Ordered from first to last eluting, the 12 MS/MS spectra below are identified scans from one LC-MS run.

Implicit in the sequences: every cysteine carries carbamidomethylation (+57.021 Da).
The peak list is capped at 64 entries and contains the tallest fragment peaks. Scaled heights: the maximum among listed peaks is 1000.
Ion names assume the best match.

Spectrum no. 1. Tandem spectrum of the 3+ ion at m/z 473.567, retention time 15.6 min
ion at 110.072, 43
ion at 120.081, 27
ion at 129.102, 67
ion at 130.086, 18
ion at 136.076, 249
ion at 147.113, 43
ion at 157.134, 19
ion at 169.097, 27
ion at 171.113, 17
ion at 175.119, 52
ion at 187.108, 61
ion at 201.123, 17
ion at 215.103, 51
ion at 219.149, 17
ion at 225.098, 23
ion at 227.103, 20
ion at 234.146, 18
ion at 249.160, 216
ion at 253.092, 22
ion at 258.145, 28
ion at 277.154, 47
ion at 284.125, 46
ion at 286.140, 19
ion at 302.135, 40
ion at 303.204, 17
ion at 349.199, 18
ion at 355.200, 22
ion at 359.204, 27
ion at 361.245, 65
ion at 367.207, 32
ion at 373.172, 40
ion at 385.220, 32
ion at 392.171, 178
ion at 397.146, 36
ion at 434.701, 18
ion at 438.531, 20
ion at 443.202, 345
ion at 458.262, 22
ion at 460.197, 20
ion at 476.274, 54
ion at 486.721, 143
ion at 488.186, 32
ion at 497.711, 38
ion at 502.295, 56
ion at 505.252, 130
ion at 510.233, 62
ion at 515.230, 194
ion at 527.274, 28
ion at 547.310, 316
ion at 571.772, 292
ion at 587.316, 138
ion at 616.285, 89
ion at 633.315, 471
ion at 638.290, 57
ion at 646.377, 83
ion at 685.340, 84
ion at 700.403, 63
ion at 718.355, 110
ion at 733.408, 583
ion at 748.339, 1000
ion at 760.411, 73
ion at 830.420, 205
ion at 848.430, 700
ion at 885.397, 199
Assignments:
| m/z | ion |
|---|---|
| 175.119 | y1 +R |
| 392.171 | y3 +GC |
| 505.252 | y4 +I |
| 633.315 | y5 +Q |
| 748.339 | y6 +D |
| 885.397 | y7 +H |
| 443.202 | y7²⁺ |
| 486.721 | y8²⁺ +S |
| 515.230 | y9²⁺ +G |
| 571.772 | y10²⁺ +L |
| 277.154 | b2 +YL |
| 616.285 | y5-NH3 |
| 249.160 | a2 |
| 171.113 | internal-LG |
| 225.098 | internal-SH |
| 253.092 | internal-HD |
| 258.145 | internal-LGS |
| 397.146 | internal-GSHD |
| 110.072 | immonium H |
| 136.076 | immonium Y |
Top candidate: YLLGSHDQIGCR (99%)
Molecular formula: C60H95N19O19S
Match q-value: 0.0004

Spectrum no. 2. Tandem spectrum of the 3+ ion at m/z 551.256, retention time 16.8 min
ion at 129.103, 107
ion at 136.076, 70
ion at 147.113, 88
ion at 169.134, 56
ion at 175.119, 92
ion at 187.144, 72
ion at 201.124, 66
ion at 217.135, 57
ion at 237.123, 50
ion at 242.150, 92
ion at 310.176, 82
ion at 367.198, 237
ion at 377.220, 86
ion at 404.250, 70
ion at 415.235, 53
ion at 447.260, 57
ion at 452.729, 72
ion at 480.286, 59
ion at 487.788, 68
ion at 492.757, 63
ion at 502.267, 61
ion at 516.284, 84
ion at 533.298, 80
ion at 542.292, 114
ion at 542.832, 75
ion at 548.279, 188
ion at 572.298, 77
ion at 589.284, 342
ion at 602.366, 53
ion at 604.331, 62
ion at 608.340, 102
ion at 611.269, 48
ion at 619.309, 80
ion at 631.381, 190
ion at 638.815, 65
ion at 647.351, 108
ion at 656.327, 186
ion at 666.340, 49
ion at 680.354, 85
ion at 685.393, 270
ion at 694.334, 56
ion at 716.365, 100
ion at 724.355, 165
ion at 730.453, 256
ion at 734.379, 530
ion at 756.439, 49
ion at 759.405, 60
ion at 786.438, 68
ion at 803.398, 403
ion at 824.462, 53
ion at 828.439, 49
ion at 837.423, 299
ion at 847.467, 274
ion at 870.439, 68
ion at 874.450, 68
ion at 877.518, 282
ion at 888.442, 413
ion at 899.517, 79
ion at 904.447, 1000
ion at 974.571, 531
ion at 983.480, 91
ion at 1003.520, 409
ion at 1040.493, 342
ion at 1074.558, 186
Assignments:
| m/z | ion |
|---|---|
| 175.119 | y1 +R |
| 542.292 | y4 +HVM |
| 656.327 | y5 +N |
| 803.398 | y6 +F |
| 904.447 | y7 +T |
| 452.729 | y7²⁺ |
| 1003.520 | y8 +V |
| 502.267 | y8²⁺ |
| 1074.558 | y9 +A |
| 572.298 | y10-H2O²⁺ |
Top candidate: DGGSSSSAVTFNHVMR (90%)
Molecular formula: C67H106N22O25S
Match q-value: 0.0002
Probably mixed in: KPFVAIVGGSK, charge 2, m/z 551.84; its peaks: y1 147.113, y5 447.260, y7 631.381, y8 730.453, y9 877.518, y10 974.571

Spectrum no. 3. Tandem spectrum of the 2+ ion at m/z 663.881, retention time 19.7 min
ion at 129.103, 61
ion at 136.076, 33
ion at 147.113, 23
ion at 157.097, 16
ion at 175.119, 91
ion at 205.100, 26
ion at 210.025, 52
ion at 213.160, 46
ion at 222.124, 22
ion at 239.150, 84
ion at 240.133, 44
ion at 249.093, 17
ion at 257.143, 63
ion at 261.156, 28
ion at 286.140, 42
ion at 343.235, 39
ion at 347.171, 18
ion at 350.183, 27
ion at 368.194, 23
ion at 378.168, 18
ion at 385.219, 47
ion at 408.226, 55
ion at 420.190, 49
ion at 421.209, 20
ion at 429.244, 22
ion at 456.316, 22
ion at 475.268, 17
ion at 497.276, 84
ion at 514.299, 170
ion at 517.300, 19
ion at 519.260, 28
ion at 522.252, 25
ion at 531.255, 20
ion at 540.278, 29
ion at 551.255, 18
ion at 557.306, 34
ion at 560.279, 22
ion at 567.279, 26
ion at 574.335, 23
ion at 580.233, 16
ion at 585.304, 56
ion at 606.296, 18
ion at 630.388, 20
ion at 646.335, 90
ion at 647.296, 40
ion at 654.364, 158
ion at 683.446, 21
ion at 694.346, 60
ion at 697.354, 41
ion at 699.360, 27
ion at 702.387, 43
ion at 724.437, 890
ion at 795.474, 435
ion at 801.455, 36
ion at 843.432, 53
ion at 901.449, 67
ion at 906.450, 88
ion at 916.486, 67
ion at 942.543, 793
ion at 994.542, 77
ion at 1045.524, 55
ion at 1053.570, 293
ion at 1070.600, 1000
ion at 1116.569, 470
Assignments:
| m/z | ion |
|---|---|
| 175.119 | y1 +R |
| 514.299 | y4 +PIE |
| 724.437 | y6 +PI |
| 795.474 | y7 +A |
| 942.543 | y8 +F |
| 1070.600 | y9 +Q |
| 385.219 | b3 +QKQ |
| 497.276 | y4-NH3 |
| 1053.570 | y9-NH3 |
| 239.150 | b2-H2O |
| 240.133 | b2-NH3 |
| 368.194 | b3-NH3 |
| 347.171 | internal-QFA |
| 475.268 | internal-KQFA |
Top candidate: QKQFAPIPIER (99%)
Molecular formula: C61H99N17O16
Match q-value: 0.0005
Probably mixed in: IVAEDVQSAIQR, charge 2, m/z 664.86; its peaks: b2 213.160, y5 574.335, y6 702.387, y7 801.455, y8 916.486, y9 1045.524, y10 1116.569

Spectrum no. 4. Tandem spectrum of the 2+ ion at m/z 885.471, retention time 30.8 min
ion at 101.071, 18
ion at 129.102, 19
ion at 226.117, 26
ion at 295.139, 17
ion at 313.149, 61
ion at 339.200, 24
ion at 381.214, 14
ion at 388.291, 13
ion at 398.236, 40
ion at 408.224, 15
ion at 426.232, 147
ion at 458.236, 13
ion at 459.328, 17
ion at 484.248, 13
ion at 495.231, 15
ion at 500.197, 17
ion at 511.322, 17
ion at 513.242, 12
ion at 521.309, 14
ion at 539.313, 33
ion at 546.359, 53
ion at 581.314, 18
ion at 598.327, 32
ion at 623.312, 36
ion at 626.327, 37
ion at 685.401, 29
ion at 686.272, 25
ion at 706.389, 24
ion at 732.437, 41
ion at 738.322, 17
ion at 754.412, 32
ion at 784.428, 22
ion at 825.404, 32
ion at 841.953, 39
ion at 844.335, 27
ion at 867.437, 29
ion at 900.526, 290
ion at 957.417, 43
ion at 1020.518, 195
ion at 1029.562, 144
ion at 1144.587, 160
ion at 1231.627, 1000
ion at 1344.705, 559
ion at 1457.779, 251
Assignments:
| m/z | ion |
|---|---|
| 388.291 | y3 +LKK |
| 459.328 | y4 +A |
| 546.359 | y5 +S |
| 732.437 | y6 +W |
| 900.526 | y8 +PA |
| 1029.562 | y9 +E |
| 1144.587 | y10 +D |
| 1231.627 | y11 +S |
| 1344.705 | y12 +I |
| 1457.779 | y13 +L |
| 841.953 | y15²⁺ +PQ |
| 313.149 | b3 +SPQ |
| 426.232 | b4 +L |
| 539.313 | b5 +I |
| 129.102 | y1-H2O |
| 784.428 | y14-H2O²⁺ |
| 295.139 | b3-H2O |
| 408.224 | b4-H2O |
| 521.309 | b5-H2O |
| 398.236 | a4 |
| 511.322 | a5 |
| 226.117 | internal-PQ |
| 339.200 | internal-PQL |
| 458.236 | internal-WSAL |
| 513.242 | internal-PAWSA |
| 626.327 | internal-PAWSAL |
| 101.071 | immonium Q |
Top candidate: SPQLISDEPAWSALKK (99%)
Molecular formula: C80H128N20O25
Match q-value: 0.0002

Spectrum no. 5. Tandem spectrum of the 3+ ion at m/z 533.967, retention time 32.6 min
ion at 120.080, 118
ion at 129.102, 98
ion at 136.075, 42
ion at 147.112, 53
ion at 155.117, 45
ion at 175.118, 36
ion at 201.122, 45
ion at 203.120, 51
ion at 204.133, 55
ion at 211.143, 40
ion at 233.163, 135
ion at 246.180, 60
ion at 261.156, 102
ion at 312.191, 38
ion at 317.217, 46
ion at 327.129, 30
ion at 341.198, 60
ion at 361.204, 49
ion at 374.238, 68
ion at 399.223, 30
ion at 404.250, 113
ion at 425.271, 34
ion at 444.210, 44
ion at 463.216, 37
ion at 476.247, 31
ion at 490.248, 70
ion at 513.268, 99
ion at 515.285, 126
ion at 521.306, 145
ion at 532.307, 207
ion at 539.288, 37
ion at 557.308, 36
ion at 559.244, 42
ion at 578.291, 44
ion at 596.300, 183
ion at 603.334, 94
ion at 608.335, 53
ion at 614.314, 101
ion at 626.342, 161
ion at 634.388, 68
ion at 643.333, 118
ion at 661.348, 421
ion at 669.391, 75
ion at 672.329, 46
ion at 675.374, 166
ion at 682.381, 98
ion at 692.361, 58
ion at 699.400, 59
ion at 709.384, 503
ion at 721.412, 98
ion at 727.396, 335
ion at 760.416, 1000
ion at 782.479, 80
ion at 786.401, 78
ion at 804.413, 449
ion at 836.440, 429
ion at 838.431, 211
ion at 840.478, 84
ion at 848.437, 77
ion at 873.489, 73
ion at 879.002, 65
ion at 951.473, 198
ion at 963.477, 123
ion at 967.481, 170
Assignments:
| m/z | ion |
|---|---|
| 147.112 | y1 +K |
| 204.133 | y2 +G |
| 317.217 | y3 +L |
| 404.250 | y4 +S |
| 532.307 | y5 +Q |
| 661.348 | y6 +E |
| 760.416 | y7 +V |
| 211.143 | b2 +IP |
| 425.271 | b4 +LT |
| 626.342 | b6 +SN |
| 727.396 | b7 +T |
| 840.478 | b8 +I |
| 129.102 | y1-H2O |
| 515.285 | y5-NH3 |
| 643.333 | y6-H2O |
| 608.335 | b6-H2O |
| 709.384 | b7-H2O |
| 699.400 | a7 |
| 201.122 | internal-SL |
| 312.191 | internal-PLT |
| 399.223 | internal-PLTS |
| 444.210 | internal-VEQS |
| 614.314 | internal-PLTSNT |
Top candidate: IPLTSNTIVEQSLGK (99%)
Molecular formula: C70H122N18O24
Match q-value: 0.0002

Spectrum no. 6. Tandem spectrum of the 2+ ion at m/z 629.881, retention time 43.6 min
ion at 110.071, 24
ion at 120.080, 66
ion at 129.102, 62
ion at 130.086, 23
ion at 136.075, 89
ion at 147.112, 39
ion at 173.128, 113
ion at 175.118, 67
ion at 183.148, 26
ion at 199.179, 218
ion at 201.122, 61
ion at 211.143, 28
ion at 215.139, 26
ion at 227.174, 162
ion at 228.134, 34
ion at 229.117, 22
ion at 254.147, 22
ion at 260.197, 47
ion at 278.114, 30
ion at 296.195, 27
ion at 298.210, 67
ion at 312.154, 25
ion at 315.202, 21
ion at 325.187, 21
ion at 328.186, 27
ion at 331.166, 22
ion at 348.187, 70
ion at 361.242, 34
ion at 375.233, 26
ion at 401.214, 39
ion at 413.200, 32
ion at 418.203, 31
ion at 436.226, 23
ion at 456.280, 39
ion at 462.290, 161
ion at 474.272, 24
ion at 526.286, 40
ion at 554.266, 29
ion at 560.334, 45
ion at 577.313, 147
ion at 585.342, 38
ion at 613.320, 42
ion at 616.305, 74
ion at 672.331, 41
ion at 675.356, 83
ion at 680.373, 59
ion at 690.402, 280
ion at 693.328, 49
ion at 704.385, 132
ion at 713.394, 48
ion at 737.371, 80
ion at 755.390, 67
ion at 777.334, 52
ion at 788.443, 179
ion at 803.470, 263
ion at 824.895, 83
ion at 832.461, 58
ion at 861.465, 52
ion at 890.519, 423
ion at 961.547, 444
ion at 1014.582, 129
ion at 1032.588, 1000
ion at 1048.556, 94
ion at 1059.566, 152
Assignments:
| m/z | ion |
|---|---|
| 147.112 | y1 +K |
| 260.197 | y2 +I |
| 361.242 | y3 +T |
| 462.290 | y4 +T |
| 577.313 | y5 +D |
| 690.402 | y6 +L |
| 890.519 | y8 +SL |
| 961.547 | y9 +A |
| 1032.588 | y10 +A |
| 227.174 | b2 +LL |
| 298.210 | b3 +A |
| 456.280 | b5 +AS |
| 129.102 | y1-H2O |
| 130.086 | y1-NH3 |
| 1014.582 | y10-H2O |
| 199.179 | a2 |
| 215.139 | internal-TI |
| 229.117 | internal-LD |
Top candidate: LLAASLLDTTIK (99%)
Molecular formula: C57H103N13O18
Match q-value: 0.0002
Probably mixed in: SLDGVLDVLNSK, charge 2, m/z 630.34; its peaks: b2 201.122, y3 348.187, y5 560.334, y7 788.443, y10 1059.566

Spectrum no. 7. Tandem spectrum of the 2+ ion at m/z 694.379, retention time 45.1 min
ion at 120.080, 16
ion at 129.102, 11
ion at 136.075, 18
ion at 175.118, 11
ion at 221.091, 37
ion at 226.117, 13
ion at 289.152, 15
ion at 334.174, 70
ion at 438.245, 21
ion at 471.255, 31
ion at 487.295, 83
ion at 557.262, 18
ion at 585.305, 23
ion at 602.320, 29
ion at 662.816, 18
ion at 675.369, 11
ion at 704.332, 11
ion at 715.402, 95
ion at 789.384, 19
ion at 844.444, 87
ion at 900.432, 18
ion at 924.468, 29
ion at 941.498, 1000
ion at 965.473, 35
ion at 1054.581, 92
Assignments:
| m/z | ion |
|---|---|
| 175.118 | y1 +R |
| 487.295 | y4 +AQL |
| 602.320 | y5 +D |
| 715.402 | y6 +I |
| 844.444 | y7 +E |
| 941.498 | y8 +P |
| 471.255 | y8²⁺ |
| 1054.581 | y9 +L |
| 221.091 | b2 +YG |
| 334.174 | b3 +L |
| 924.468 | y8-NH3 |
| 136.075 | immonium Y |
Top candidate: YGLLPEIDAQLR (99%)
Molecular formula: C63H102N16O19
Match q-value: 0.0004

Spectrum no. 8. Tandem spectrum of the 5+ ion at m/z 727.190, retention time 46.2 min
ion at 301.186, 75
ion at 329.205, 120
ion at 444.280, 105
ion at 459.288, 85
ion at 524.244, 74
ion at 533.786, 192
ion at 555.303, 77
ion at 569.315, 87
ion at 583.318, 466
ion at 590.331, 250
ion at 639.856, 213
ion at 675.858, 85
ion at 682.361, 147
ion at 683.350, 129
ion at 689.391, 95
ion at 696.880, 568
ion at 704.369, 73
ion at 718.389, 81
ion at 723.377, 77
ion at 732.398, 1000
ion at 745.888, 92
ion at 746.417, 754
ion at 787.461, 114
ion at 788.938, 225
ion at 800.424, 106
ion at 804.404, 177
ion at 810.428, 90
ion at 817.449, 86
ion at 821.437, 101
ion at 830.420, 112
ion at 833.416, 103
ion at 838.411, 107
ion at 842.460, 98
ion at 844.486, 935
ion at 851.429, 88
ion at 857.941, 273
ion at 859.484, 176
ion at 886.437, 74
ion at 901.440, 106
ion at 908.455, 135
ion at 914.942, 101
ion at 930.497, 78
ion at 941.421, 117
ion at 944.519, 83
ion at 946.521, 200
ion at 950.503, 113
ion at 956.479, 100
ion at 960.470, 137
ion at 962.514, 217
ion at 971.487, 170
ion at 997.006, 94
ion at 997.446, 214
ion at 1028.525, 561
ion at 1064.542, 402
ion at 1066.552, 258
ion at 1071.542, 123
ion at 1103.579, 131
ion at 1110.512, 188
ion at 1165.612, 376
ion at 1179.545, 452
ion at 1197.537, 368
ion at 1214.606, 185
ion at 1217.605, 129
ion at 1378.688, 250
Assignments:
| m/z | ion |
|---|---|
| 459.288 | y4 |
| 590.331 | y5 +M |
| 689.391 | y6 +V |
| 746.417 | y7 +G |
| 859.484 | y8 +I |
| 946.521 | y9 +S |
| 718.389 | y13²⁺ |
| 1028.525 | y19²⁺ |
| 555.303 | b5 |
| 1066.552 | b9 |
| 533.786 | b9²⁺ |
| 1165.612 | b10 +V |
| 583.318 | b10²⁺ |
| 639.856 | b11²⁺ +I |
| 696.880 | b12²⁺ +N |
| 732.398 | b13²⁺ +A |
| 788.938 | b14²⁺ +L |
| 842.460 | y8-NH3 |
| 971.487 | y18-NH3²⁺ |
| 1214.606 | b22-NH3²⁺ |
| 1378.688 | b25-NH3²⁺ |
| 524.244 | internal-PTSTH |
Top candidate: SKIPEHVFQVINALPTSTHPM[Oxidation]TQLSIGVMALQK (90%)
Molecular formula: C162H267N43O47S2
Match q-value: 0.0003

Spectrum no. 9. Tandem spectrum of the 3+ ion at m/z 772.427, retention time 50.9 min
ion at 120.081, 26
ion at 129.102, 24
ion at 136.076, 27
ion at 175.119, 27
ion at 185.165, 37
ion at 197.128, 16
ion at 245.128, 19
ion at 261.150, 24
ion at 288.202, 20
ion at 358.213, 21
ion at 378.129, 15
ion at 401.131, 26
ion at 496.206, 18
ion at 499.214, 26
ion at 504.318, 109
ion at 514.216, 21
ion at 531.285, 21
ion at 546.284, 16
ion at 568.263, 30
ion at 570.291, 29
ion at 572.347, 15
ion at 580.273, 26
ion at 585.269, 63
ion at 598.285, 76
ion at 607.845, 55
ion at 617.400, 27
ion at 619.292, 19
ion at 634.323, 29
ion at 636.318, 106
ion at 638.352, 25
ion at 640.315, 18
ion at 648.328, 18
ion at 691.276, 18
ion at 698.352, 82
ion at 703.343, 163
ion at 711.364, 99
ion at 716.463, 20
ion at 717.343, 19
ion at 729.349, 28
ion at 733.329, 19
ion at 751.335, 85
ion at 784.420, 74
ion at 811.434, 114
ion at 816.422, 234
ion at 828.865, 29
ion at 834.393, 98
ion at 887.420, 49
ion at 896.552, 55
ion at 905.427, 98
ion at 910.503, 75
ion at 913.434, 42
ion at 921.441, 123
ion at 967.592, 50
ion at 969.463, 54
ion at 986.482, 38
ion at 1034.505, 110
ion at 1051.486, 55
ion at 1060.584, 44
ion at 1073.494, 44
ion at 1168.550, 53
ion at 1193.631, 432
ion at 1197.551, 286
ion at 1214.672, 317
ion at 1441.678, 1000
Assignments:
| m/z | ion |
|---|---|
| 504.318 | y4 |
| 617.400 | y5 +I |
| 716.463 | y6 +V |
| 1060.584 | y10 |
| 1214.672 | y12 +PG |
| 607.845 | y12²⁺ |
| 703.343 | b6 |
| 816.422 | b7 +I |
| 129.102 | y1-H2O |
| 120.081 | immonium F |
Top candidate: SCKDVLIITAPGSGAEVIPFLK (90%)
Molecular formula: C105H175N25O31S
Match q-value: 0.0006

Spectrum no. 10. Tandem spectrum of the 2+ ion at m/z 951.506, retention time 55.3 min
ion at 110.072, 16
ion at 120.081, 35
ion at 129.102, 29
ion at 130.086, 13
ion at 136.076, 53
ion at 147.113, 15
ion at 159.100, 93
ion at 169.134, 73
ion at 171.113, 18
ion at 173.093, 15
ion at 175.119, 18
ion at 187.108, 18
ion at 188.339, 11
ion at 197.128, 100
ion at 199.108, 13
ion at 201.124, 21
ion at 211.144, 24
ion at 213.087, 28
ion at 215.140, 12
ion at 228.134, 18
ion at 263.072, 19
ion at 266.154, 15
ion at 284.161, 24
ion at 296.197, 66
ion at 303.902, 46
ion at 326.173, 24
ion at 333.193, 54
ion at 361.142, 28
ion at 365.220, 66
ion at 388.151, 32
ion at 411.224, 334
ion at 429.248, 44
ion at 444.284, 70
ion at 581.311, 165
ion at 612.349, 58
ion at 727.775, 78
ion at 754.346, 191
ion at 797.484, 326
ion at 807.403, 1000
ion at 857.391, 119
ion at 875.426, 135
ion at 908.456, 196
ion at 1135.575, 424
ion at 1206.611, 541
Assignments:
| m/z | ion |
|---|---|
| 147.113 | y1 +K |
| 333.193 | y2 +W |
| 581.311 | y4 +TF |
| 807.403 | y6 +PE |
| 908.456 | y7 +T |
| 1135.575 | y9 +NL |
| 1206.611 | y10 +A |
| 187.108 | b2 +SV |
| 284.161 | b3 +P |
| 129.102 | y1-H2O |
| 130.086 | y1-NH3 |
| 266.154 | b3-H2O |
| 365.220 | b4-H2O |
| 169.134 | internal-VP-CO |
| 171.113 | internal-VA |
| 197.128 | internal-VP |
| 199.108 | internal-TP |
| 215.140 | internal-LT |
| 228.134 | internal-NL |
| 296.197 | internal-VPV |
| 411.224 | internal-PVVD |
| 120.081 | immonium F |
Top candidate: SVPVVDVANLTPETFWK (99%)
Molecular formula: C89H136N20O26
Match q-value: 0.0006

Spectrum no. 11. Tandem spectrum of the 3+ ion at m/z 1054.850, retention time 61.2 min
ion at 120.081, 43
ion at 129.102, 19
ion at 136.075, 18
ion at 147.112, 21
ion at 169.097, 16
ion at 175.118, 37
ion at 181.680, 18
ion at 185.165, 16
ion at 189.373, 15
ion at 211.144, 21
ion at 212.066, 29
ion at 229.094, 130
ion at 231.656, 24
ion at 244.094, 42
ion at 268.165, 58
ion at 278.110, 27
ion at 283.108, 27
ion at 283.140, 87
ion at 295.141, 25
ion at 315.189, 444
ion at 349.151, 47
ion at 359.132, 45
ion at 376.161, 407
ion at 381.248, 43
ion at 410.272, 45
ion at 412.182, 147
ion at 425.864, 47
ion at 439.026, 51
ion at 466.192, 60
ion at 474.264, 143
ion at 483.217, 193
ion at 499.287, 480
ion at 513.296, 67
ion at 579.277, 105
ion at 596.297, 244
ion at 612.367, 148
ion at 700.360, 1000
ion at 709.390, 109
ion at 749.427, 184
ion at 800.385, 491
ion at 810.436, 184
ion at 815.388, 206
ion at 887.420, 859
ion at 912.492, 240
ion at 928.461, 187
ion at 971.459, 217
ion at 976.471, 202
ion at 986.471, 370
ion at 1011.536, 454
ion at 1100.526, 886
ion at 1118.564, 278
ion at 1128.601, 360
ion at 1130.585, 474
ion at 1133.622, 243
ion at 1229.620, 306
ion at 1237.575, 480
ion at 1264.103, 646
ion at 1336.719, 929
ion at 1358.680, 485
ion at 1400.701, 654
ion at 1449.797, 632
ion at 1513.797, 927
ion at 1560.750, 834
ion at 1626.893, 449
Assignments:
| m/z | ion |
|---|---|
| 175.118 | y1 +R |
| 474.264 | y4 +AID |
| 800.385 | y7 +PND |
| 887.420 | y8 +S |
| 986.471 | y9 +V |
| 1100.526 | y10 +N |
| 1237.575 | y11 +H |
| 976.471 | y18²⁺ |
| 1118.564 | y21²⁺ +NAV |
| 1264.103 | y24²⁺ +GAY |
| 229.094 | b2 +NN |
| 376.161 | b3 +F |
| 212.066 | b2-NH3 |
| 359.132 | b3-NH3 |
| 349.151 | internal-AYN |
| 120.081 | immonium F |
| 136.075 | immonium Y |
Top candidate: NNFFLGAYNAVINEASSLHNVSPNDAIDR (90%)
Molecular formula: C138H208N40O46
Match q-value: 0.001

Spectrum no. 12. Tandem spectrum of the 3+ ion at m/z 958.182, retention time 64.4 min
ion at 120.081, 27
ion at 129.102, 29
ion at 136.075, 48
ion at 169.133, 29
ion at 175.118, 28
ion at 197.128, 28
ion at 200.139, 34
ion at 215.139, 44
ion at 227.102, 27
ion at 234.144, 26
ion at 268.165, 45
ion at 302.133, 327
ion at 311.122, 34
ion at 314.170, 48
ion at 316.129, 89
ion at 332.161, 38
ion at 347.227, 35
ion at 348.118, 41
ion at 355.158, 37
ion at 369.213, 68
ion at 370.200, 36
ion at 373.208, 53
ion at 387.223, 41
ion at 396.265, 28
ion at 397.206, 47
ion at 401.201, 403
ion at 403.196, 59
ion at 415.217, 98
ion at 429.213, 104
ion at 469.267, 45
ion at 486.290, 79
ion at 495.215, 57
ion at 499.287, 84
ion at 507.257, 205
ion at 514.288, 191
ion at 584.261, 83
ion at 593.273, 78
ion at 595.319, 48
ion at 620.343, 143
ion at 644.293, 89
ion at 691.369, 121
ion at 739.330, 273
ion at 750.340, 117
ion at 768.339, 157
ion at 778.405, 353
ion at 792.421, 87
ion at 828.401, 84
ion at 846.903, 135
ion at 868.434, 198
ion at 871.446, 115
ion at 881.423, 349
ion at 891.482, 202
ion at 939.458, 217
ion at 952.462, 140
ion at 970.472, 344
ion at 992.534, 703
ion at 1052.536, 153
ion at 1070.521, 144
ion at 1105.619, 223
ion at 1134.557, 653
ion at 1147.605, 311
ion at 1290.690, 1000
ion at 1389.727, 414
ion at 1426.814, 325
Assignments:
| m/z | ion |
|---|---|
| 234.144 | y2 +SK |
| 347.227 | y3 +L |
| 507.257 | y4 +C |
| 620.343 | y5 +L |
| 691.369 | y6 +A |
| 778.405 | y7 +S |
| 891.482 | y8 +L |
| 992.534 | y9 +T |
| 1105.619 | y10 +I |
| 1290.690 | y13 +GGA |
| 302.133 | b3 +SDV |
| 401.201 | b4 +V |
| 514.288 | b5 +L |
| 868.434 | b9 |
| 129.102 | y1-H2O |
| 373.208 | a4 |
| 486.290 | a5 |
| 197.128 | internal-TI-H2O |
| 215.139 | internal-TI |
| 227.102 | internal-PE |
| 314.170 | internal-DVV |
| 355.158 | internal-PEGA |
| 387.223 | internal-ATTI |
| 397.206 | internal-LPEG |
Top candidate: SDVVLPEGASAATTIAVGGAITLSALCLSK (90%)
Molecular formula: C124H214N32O43S
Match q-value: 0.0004

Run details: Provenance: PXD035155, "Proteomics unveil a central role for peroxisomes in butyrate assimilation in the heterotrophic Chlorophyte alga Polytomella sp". The sample was obtained from Polytomella sp. SAG 198.80. The sample: strain: SAG 198.80; material: cells; medium: HAP medium with acetate (1 gC/L); time: exponential growth phase. The digesting enzyme was trypsin. Analysis was carried out on Q Exactive HF.